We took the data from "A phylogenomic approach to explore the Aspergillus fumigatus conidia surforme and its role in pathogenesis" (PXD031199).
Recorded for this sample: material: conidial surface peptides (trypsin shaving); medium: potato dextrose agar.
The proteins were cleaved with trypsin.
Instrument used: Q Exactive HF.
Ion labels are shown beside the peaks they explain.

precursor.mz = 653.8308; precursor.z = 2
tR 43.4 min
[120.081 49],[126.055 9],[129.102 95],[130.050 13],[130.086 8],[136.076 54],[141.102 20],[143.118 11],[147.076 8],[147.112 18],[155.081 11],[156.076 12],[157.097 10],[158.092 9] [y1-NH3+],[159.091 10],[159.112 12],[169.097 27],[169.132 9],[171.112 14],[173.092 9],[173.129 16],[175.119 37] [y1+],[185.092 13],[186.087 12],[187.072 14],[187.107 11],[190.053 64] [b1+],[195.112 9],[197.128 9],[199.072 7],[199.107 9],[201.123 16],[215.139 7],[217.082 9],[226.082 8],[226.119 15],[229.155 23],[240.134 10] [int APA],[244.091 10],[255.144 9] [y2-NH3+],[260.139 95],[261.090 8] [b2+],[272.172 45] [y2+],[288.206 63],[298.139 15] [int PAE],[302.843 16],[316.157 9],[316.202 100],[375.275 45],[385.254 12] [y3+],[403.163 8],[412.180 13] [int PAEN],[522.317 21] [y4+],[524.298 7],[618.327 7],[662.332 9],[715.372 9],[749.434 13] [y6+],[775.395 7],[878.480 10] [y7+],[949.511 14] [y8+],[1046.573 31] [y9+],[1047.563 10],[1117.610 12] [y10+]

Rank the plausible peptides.
(+42.01)-M(+15.99)APAENIHIPR (secure)

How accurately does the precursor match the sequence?
Calculated m/z: 653.8323; error: -2.2 ppm.